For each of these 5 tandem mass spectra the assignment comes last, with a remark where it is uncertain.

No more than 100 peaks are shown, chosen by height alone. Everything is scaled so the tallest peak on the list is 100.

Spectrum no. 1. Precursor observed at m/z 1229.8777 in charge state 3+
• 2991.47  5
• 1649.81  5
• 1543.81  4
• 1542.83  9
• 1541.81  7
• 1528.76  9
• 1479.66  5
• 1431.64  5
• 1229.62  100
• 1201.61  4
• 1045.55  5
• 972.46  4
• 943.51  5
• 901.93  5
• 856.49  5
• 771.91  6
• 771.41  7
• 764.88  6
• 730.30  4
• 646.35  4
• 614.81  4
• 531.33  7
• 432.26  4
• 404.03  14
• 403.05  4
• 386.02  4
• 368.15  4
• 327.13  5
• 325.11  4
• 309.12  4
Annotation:
  432.26 y3+ +KER
  531.33 y4+ +V
  646.35 y5+ +D
  856.49 y7+ +PI
  943.51 y8+ +S
  1201.61 y10+ +EE
  1528.76 y13+ +PTE
  764.88 y13++
  972.46 y18++
  1479.66 y28++
  730.30 b6+
  327.13 b3-H2O+
Best candidate: ESQEQQAN[Deamidated]NNADAVDEAAGSEPTEEESPIDVKER (25%); or ESQEQQANN[Deamidated]NADAVDEAAGSEPTEEESPIDVKER (25%); or ESQEQQANNN[Deamidated]ADAVDEAAGSEPTEEESPIDVKER (20%); or ESQEQQANNNADAVDEAAGSEPTEEESPIDVKER at M+1 (20%)
The extra dalton could be deamidation or an isotope peak.
Neutral mass: 3686.611 Da

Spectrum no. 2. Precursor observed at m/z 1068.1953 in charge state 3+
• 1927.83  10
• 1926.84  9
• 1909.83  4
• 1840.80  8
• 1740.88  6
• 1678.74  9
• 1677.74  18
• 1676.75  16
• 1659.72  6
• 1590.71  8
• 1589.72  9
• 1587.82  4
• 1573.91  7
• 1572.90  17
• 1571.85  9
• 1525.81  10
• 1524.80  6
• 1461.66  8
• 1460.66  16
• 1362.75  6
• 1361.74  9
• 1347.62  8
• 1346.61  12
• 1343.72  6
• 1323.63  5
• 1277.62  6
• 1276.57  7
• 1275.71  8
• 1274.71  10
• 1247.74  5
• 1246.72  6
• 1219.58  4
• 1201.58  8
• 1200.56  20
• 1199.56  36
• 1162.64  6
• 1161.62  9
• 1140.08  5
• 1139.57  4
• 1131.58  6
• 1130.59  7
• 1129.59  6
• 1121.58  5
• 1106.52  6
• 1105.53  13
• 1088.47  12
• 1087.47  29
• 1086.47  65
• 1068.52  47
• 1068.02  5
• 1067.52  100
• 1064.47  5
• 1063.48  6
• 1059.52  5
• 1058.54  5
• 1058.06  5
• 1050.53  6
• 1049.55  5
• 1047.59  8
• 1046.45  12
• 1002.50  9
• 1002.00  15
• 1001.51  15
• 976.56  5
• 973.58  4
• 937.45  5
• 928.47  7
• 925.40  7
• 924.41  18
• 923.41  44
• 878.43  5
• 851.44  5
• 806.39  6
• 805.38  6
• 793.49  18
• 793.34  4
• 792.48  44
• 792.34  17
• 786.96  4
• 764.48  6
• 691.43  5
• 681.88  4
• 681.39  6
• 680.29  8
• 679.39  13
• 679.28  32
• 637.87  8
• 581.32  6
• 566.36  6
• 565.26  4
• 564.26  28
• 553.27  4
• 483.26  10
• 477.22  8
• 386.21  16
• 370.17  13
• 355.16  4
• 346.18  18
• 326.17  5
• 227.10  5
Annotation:
  346.18 y3+ +GNR
  477.22 y4+ +M
  564.26 y5+ +S
  679.28 y6+ +D
  923.41 y8+ +ML
  1086.47 y9+ +Y
  1199.56 y10+ +L
  1346.61 y11+ +F
  1460.66 y12+ +N
  1589.72 y13+ +E
  1676.75 y14+ +S
  1926.84 y16+ +SY
  386.21 b4+
  679.39 b7+ +PPV
  792.48 b8+ +L
  976.56 b10+ +PS
  1047.59 b11+ +A
  1161.62 b12+ +N
  581.32 b12++
  1274.71 b13+ +L
  637.87 b13++
  1361.74 b14+ +S
  681.39 b14++
  1524.80 b15+ +Y
  1740.88 b17+ +SE
  1001.51 b19++ +NF
  1058.06 b20++ +L
  1139.57 b21++ +Y
  1659.72 y14-NH3+
  1909.83 y16-NH3+
  1343.72 b14-H2O+
  1049.55 b20-NH3++
  1130.59 b21-H2O++
  1246.72 a13+
  1067.52 precursor+++
  370.17 int(PSAN)
  483.26 int(PSANL)
  565.26 y5+ M+1
  680.29 y6+ M+1
  681.88 b14++ M+1
  793.49 b8+ M+1
  924.41 y8+ M+1
  1087.47 y9+ M+1
  1088.47 y9+ M+2
  1140.08 b21++ M+1
  1200.56 y10+ M+1
  1247.74 a13+ M+1
  1275.71 b13+ M+1
  1347.62 y11+ M+1
  1362.75 b14+ M+1
  1461.66 y12+ M+1
  1525.81 b15+ M+1
  1590.71 y13+ M+1
  1677.74 y14+ M+1
  1678.74 y14+ M+2
  1927.83 y16+ M+1
Best candidate: TAGRPPVLPSANLSYSENFLYMLDSMGNR at M+2 (99%)
Calculated mass: 3199.5431 Da | Neutral mass: 3201.564 Da (M+2 peak)

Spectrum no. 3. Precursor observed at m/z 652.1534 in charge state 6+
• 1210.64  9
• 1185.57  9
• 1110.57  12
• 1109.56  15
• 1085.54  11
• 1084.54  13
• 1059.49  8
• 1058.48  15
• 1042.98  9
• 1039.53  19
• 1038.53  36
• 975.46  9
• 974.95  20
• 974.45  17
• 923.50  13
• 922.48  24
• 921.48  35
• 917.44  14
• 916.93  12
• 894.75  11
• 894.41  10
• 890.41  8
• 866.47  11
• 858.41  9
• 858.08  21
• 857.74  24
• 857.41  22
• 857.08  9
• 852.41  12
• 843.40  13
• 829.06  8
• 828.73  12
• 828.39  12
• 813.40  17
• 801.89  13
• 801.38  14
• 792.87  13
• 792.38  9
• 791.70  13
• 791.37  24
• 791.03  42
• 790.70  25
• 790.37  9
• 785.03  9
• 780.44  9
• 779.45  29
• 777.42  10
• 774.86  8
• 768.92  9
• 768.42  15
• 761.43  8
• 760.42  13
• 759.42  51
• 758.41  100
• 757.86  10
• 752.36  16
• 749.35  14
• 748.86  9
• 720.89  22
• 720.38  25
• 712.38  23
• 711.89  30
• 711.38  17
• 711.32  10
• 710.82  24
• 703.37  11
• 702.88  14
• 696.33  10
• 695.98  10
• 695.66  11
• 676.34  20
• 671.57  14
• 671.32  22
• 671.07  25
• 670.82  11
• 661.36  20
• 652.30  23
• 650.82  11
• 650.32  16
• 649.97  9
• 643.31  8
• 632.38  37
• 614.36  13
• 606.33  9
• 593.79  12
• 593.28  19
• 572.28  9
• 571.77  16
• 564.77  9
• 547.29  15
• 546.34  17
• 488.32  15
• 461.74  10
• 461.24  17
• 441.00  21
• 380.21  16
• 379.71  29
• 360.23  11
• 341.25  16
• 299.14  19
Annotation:
  676.34 y5+
  813.40 y6+ +H
  571.77 y9++ +SNQ
  710.82 y11++ +YD
  774.86 y12++ +K
  916.93 y15++ +GNL
  974.45 y16++ +N[Deamidated]
  649.97 y16+++
  1042.98 y17++ +H
  695.66 y17+++
  752.36 y19+++ +GL
  790.37 y20+++ +N
  857.08 y22+++ +SL
  341.25 b3+ +KLV
  488.32 b4+ +F
  632.38 b6+ +GS
  779.45 b7+ +F
  866.47 b8+ +S
  923.50 b9+ +G
  1038.53 b10+ +D
  1109.56 b11+ +A
  614.36 b6-H2O+
  572.28 y9++ M+1
  711.32 y11++ M+1
  857.41 y22+++ M+1
  857.74 y22+++ M+2
  858.08 y22+++ M+3
  917.44 y15++ M+1
  974.95 y16++ M+1
  975.46 y16++ M+2
  1039.53 b10+ M+1
  1110.57 b11+ M+1
Best candidate: KLVFGSFSGDATQSLNGLHN[Deamidated]GNLKYDSNQHEQLMR at M+1 (85%)
Calculated mass: 3905.8755 Da | Neutral mass: 3906.877 Da (M+1 peak)

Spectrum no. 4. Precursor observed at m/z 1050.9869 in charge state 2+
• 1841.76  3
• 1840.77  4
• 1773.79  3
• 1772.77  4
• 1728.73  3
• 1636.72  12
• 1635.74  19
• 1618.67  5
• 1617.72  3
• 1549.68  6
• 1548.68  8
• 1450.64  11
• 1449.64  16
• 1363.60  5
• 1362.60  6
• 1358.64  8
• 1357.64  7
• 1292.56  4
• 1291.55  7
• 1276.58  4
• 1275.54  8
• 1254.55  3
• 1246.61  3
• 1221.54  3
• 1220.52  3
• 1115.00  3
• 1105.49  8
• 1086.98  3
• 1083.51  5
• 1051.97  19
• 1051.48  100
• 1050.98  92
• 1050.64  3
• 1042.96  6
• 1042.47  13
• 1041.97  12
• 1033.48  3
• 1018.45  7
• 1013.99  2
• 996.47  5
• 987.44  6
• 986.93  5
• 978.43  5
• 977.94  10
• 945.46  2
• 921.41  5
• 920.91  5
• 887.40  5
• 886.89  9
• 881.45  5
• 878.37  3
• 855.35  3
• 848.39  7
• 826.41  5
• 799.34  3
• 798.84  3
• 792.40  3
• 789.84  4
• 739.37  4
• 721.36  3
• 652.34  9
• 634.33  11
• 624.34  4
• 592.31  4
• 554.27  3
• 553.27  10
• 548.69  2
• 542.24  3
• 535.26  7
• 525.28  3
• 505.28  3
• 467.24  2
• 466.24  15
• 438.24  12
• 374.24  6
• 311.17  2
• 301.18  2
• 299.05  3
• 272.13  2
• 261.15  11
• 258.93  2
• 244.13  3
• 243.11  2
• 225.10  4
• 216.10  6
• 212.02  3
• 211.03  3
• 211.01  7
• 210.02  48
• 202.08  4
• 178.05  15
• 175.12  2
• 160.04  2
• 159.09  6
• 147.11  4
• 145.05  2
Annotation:
  147.11 y1+ +K
  261.15 y2+ +N
  374.24 y3+ +L
  505.28 y4+ +M
  592.31 y5+ +S
  826.41 y7+ +SF
  1083.51 y10+ +AAD
  1220.52 y11+ +D[Cation:Na]
  1291.55 y12+ +A
  1449.64 y14+ +SA
  1548.68 y15+ +V
  1635.74 y16+ +S
  1772.77 y17+ +H
  886.89 y17++
  986.93 y19++ +SL
  216.10 b3+ +GAS
  466.24 b5+ +LH
  553.27 b6+ +S
  652.34 b7+ +V
  739.37 b8+ +S
  881.45 b10+ +AA
  1018.45 b11+ +D[Cation:Na]
  1275.54 b14+ +AAD
  1362.60 b15+ +S
  798.84 b17++ +FS
  1840.77 b19+ +ML
  920.91 b19++
  977.94 b20++ +N
  244.13 y2-NH3+
  1617.72 y16-H2O+
  1618.67 y16-NH3+
  878.37 y17-NH3++
  311.17 b4-H2O+
  535.26 b6-H2O+
  634.33 b7-H2O+
  721.36 b8-H2O+
  792.40 b9-H2O+
  789.84 b17-H2O++
  855.35 b18-H2O++
  438.24 a5+
  525.28 a6+
  624.34 a7+
  1041.97 precursor-H2O++
  1050.98 precursor++
  225.10 int(HS)
  467.24 b5+ M+1
  554.27 b6+ M+1
  799.34 b17++ M+1
  887.40 y17++ M+1
  921.41 b19++ M+1
  978.43 b20++ M+1
  987.44 y19++ M+1
  1042.47 precursor-H2O++ M+1
  1042.96 precursor-H2O++ M+2
  1051.48 precursor++ M+1
  1292.56 y12+ M+1
  1363.60 b15+ M+1
  1450.64 y14+ M+1
  1549.68 y15+ M+1
  1841.76 b19+ M+1
Best candidate: GASLHSVSAADAADSFSMLNK and a sodium ion in place of a proton (+21.982 Da), position not fixed by the fragments (90%)
Neutral mass: 2099.959 Da

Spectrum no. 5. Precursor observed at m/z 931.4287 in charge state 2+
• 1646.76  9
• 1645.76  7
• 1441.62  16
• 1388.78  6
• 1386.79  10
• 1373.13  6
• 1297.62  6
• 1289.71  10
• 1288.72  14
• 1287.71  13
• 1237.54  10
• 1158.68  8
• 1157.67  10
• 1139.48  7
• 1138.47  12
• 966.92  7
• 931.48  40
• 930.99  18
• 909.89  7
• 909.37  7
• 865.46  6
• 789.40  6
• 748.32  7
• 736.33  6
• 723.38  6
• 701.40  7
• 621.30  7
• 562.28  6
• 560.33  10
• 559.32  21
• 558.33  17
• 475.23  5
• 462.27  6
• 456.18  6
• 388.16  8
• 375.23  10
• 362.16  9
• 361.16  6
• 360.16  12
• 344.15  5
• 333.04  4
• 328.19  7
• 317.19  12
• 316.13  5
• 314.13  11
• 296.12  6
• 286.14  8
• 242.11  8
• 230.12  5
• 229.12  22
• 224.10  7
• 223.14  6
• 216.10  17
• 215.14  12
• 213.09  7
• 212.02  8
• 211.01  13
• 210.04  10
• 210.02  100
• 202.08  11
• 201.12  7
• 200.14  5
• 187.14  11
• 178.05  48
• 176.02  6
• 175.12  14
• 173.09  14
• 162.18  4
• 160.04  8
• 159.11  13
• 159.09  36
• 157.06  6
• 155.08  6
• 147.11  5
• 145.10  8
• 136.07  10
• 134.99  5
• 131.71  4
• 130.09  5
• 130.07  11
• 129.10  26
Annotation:
  175.12 y1+ +R
  317.19 y3+ +AA
  748.32 y7+
  1138.47 y10+ +NFE
  1237.54 y11+ +V
  1441.62 y13+ +GF
  723.38 b7+
  1139.48 y10+ M+1
Best candidate: SKGFGFVNFENSDDAAR at M+1 (90%)
Calculated mass: 1859.8438 Da | Neutral mass: 1860.843 Da (M+1 peak)

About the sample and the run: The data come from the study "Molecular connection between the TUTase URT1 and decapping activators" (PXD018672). The sample derives from Arabidopsis thaliana. Anti-myc or anti-GFP magnetic bead IP from flower extracts, formaldehyde crosslinking in some; trypsin digestion; nanoLC-MS/MS on Q Exactive+ or TripleTOF 5600; spectral count quantification. Proteolysis: trypsin.